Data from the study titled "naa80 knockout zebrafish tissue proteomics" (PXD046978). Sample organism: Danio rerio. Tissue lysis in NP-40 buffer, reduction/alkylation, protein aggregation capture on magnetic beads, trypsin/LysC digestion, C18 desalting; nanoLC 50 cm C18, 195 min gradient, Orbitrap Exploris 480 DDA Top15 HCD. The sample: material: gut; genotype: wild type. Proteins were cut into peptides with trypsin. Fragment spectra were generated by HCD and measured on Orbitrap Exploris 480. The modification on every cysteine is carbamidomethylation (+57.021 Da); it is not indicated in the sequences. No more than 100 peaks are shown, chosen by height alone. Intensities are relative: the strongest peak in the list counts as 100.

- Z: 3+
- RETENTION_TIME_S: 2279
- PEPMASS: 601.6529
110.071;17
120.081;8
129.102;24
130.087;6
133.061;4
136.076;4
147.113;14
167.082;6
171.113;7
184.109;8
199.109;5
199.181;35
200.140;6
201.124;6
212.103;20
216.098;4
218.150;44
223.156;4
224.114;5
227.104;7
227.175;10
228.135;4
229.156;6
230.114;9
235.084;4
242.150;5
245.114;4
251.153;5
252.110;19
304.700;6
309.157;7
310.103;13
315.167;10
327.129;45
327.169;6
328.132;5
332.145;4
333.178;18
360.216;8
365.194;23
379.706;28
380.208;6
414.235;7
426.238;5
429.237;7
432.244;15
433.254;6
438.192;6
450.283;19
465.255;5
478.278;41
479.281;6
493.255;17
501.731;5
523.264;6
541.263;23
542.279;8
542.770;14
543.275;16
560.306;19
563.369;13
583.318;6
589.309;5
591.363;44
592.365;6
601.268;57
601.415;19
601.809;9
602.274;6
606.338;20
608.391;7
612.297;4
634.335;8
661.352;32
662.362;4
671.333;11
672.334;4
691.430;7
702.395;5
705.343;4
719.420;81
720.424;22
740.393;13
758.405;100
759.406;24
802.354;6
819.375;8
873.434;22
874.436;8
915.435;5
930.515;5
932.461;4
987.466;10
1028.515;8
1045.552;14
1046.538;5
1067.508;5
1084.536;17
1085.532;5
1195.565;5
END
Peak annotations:
- y1 +K, 147.11
- y2 +A, 218.15
- y3 +D, 333.18
- y4 +V, 432.24
- y5 +Q, 560.31
- y6 +T, 661.35
- y7 +P, 758.41
- y7++, 379.71
- y8 +D, 873.43
- y9 +N, 987.47
- y10 +P, 1084.54
- y10++, 542.77
- b2 +II, 227.18
- b4 +NH, 478.28
- b5 +I, 591.36
- b6 +Q, 719.42
- b6++, 360.22
- b8 +PN, 930.52
- b9 +D, 1045.55
- y1-H2O, 129.10
- y1-NH3, 130.09
- y2-H2O, 200.14
- y2-NH3, 201.12
- y3-H2O, 315.17
- y4-H2O, 414.24
- y5-NH3, 543.28
- y7-H2O, 740.39
- y10-NH3, 1067.51
- y11-NH3, 1195.57
- b6-NH3, 702.40
- b9-NH3, 1028.52
- a2, 199.18
- a4, 450.28
- a5, 563.37
- a6, 691.43
- int. PT-CO, 171.11
- int. PN-CO, 184.11
- int. PT, 199.11
- int. PN, 212.10
- int. HI-CO, 223.16
- int. NH-CO, 224.11
- int. IN, 228.14
- int. TQ, 230.11
- int. IQ, 242.15
- int. HI, 251.15
- int. NH, 252.11
- int. PTQ-H2O, 309.16
- int. PND, 327.13
- int. PTQ, 327.17
- int. INH, 365.19
- int. PTQV, 426.24
- int. NHIQ, 493.26
- int. PTQVD, 541.26
- int. PTQVDA, 612.30
- H immonium, 110.07
- int. PND M+1, 328.13
- y7++ M+1, 380.21
- b4 M+1, 479.28
- b5 M+1, 592.37
- y6 M+1, 662.36
- b6 M+1, 720.42
- y7 M+1, 759.41
- y8 M+1, 874.44
- y10 M+1, 1085.53
Best hit: IINHIQPNDPTQVDAK (99%)
Elemental formula: C78H127N23O26; Mass error: +2.6 ppm; Explained intensity: 78%; Source protein: ATP synthase F(0) complex subunit 8 (mt-atp8, Q9MIY6); Protein's organism: Danio rerio; Residues whose order the peaks leave open: N3-H4